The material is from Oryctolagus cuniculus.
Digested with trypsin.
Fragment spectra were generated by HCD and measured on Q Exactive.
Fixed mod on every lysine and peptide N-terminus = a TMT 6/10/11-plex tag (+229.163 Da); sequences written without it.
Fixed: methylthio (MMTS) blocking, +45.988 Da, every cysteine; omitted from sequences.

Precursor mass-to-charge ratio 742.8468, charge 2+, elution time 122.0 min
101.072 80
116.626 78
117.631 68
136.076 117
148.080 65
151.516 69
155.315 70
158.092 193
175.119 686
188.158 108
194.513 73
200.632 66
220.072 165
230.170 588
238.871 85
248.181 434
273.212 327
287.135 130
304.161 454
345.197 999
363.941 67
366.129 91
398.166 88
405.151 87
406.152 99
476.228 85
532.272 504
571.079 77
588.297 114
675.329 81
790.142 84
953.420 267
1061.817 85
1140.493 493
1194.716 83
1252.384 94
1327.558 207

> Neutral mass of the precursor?
1483.679 Da, which is the difference m/z − 1.00728 multiplied by 2.

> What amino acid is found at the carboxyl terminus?
Residue: arginine (R).

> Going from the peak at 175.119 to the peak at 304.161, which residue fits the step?
Gap of 129.042 observed, consistent with residue mass 129.043 for glutamate (E).

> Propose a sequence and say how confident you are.
N[+0.9840]GWSYDVEER (confidence 99%)

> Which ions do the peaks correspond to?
{"Y immonium": 136.08, "y1-NH3": 158.09, "y1": 175.12, "cleaved tag": 230.17, "y2-NH3": 287.14, "y2": 304.16, "b1": 345.20, "int(SYD)": 366.13, "y4": 532.27, "b3": 588.30, "b4": 675.33, "b6": 953.42, "y9": 1140.49}